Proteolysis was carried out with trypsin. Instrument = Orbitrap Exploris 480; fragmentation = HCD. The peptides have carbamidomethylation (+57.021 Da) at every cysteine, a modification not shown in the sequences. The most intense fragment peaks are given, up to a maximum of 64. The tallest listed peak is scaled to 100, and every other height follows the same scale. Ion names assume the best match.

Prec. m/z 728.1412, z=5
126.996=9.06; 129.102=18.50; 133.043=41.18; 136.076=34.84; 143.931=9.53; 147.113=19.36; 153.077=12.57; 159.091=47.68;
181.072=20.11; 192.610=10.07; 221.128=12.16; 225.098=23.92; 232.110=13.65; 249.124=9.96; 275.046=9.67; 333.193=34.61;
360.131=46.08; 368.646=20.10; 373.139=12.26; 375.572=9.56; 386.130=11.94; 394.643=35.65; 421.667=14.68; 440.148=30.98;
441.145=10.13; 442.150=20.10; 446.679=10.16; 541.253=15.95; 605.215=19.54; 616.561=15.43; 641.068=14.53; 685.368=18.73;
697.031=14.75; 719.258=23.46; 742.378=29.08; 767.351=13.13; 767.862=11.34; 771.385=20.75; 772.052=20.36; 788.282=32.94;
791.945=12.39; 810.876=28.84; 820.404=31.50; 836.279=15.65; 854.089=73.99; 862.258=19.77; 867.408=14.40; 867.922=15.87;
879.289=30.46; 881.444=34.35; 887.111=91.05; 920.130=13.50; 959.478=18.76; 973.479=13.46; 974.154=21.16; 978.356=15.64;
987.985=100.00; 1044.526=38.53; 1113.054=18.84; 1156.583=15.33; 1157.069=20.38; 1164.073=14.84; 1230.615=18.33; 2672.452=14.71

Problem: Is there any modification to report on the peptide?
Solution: Yes, this peptide carries carbamylation on the N-terminus.

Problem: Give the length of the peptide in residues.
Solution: It contains 30 residues.

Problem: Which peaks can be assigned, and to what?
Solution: y1 = 147.113, y2 = 333.193, y12++ = 767.351, y13++ = 810.876, y14++ = 867.408, y16++ = 959.478, y17++ = 987.985, y18++ = 1044.526, y19++ = 1113.054, y19+++ = 742.378, y20++ = 1156.583, y20+++ = 771.385, y21+++ = 820.404, y22+++ = 854.089, y23+++ = 887.111, y24+++ = 920.130, y25+++ = 973.479, b1 = 181.072, b3 = 442.150, b4 = 605.215, b5 = 719.258, b5++ = 360.131, b6 = 879.289, b6++ = 440.148, b7 = 978.356, y1-H2O = 129.102, b6-NH3 = 862.258, a1 = 153.077, int TF-CO = 221.128, int SH = 225.098, int TF = 249.124, imm. C(cam) = 133.043, imm. Y = 136.076, imm. W = 159.091

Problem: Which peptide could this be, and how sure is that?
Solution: (+43.01)-HTCYNCVVTFSHIGALLSHMRSNSCTNLWK
Assignment confidence: highly likely
Other possibilities: n/a

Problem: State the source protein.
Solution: Zinc finger protein Xfin-like (LOC113504581, A0A7E5WRG6), residues 615 to 644.

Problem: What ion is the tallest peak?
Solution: Assignment for m/z 987.985: y17++, i.e. the last 17 residues (GALLSHMRSNSCTNLWK), charge 2+.